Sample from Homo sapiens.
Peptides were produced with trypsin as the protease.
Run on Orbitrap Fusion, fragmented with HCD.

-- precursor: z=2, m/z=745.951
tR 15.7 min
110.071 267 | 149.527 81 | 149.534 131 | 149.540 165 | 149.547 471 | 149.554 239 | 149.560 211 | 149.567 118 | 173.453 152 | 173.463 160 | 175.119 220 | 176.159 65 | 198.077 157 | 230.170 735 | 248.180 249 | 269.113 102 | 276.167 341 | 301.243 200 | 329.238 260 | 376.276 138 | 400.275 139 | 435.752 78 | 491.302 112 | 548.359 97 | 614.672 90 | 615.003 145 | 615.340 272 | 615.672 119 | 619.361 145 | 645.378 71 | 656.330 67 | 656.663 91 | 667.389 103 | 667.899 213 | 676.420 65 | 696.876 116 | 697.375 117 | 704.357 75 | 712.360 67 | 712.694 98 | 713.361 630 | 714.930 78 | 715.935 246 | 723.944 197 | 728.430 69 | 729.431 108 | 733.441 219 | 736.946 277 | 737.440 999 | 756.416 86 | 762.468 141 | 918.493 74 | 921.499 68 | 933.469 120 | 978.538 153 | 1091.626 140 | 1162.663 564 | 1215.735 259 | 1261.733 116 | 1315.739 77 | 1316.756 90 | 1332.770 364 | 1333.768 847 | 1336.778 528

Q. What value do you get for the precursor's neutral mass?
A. It is 1489.887 Da, since (m/z − 1.00728) × 2 gives that value.

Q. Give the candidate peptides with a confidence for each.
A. (tmt)-VALSEK(tmt)ETR, high, 99%

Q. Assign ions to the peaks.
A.
175.12,y1
230.17,whole tag
276.17,y2
301.24,a1
329.24,b1
400.28,b2
729.43,b5
736.95,precursor-H2O^2+
737.44,precursor-NH3^2+
762.47,y4
978.54,y6
1091.63,y7
1162.66,y8
1215.74,b7

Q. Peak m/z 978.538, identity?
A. The peak at m/z 978.538 comes from y6, that is, the last 6 residues (SEKETR), charge 1+.

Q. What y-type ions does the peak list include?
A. y1, y2, y4, y6, y7 and y8.

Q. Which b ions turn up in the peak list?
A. b1, b2, b5 and b7.